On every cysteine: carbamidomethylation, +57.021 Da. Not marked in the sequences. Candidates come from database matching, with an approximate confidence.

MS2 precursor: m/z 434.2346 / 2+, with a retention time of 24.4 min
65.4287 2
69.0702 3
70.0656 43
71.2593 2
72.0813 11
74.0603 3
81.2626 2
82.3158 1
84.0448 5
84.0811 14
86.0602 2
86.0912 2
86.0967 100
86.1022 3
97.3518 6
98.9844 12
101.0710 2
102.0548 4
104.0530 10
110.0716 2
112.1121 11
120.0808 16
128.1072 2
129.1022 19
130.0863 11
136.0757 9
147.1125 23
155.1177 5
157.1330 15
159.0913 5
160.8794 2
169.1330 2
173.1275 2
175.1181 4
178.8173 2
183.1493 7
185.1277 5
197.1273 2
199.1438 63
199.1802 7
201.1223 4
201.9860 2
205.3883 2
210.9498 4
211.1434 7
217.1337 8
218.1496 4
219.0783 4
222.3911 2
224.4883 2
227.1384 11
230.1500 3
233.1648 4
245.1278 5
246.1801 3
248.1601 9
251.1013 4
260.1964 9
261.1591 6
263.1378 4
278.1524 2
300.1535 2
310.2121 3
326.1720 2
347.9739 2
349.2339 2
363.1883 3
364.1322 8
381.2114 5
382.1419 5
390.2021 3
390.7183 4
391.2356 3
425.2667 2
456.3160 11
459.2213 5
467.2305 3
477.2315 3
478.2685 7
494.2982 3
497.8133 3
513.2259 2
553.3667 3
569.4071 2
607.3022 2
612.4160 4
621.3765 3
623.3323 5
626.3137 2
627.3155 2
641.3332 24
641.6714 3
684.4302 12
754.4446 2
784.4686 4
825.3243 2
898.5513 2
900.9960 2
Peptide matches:
- [Delta:H(2)C(2)]-SLYSMIK, fairly confident, 85%
Mass error: -2.9 ppm
Measured neutral mass: 866.455 Da
Stretches of unproven order: S1-L2
Matched peaks:
86.0967: imm L/I
199.1438: a2
641.3332: y5
147.1125: y1
129.1022: y1-18
84.0811: imm K-17
227.1384: b2
130.0863: y1-17
104.0530: imm M
260.1964: y2
136.0757: imm Y
364.1322: int(YSM-18)
478.2685: y4
459.2213: b4-18
382.1419: int(YSM)
251.1013: int(YS)
219.0783: int(SM)
391.2356: y3
390.2021: b3
477.2315: b4
86.0602: a1

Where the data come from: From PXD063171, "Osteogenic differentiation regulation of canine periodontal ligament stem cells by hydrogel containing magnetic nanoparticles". This sample is of Canis lupus lupus origin. Proteins extracted in urea/TEAB with protease inhibitor (EasyPep kit), reduced with TCEP, alkylated with iodoacetamide, digested 3 h, cleaned up, dried and resuspended in 0.1% formic acid; analysed on a Q Exactive. Experimental condition: material: periodontal ligament stem cells. Digestion of the proteins employed trypsin. MS instrument: Q Exactive.